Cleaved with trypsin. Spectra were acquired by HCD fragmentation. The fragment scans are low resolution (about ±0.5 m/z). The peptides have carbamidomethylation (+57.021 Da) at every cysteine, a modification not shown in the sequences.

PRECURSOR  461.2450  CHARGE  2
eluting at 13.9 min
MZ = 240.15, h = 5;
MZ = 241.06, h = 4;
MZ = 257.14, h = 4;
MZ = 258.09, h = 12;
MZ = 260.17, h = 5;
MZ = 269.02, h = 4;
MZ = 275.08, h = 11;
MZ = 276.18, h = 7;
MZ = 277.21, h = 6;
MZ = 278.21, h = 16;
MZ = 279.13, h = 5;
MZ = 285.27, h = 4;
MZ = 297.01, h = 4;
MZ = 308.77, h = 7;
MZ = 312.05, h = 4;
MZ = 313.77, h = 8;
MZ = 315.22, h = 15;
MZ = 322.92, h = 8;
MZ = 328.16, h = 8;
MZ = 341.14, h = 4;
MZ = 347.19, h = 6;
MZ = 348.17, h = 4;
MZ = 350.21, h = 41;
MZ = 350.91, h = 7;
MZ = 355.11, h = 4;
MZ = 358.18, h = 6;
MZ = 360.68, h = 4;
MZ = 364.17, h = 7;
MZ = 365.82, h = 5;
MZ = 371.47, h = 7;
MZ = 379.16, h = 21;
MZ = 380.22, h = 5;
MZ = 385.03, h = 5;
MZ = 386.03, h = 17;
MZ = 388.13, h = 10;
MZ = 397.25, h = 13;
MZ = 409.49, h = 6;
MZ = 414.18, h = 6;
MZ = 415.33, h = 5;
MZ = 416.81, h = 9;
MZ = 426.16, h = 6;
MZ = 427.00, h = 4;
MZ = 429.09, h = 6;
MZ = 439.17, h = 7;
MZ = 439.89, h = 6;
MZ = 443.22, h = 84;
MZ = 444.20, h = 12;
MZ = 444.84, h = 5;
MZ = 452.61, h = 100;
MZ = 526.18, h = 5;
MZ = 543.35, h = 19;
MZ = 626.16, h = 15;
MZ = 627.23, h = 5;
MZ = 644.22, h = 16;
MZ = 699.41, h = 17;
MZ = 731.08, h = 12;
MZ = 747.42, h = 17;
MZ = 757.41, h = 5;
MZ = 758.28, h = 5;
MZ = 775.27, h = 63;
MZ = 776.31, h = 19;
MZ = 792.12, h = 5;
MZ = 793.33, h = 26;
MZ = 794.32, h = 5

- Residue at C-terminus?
  K = lysine.

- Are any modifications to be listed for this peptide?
  No, none to report.

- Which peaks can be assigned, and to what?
  y2 +MK: 278.21
y3 +T: 379.16
y6 +REE: 793.33
b2 +KR: 285.27
b3 +E: 414.18
b4 +E: 543.35
b5 +T: 644.22
b6 +M: 775.27
b4-NH3: 526.18
b5-H2O: 626.16
b6-H2O: 757.41
a2: 257.14
a3: 386.03
b6(2+) or y6-H2O(2+): 388.13
b3-NH3 or y6(2+): 397.25
precursor-H2O(2+): 452.61
y3 isotope: 380.22
b6 isotope: 776.31
y6 isotope: 794.32

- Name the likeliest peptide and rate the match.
    KREETMK [almost certain]

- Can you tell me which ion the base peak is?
  What appears at m/z 452.61 is precursor-H2O(2+), namely the whole peptide after loss of water.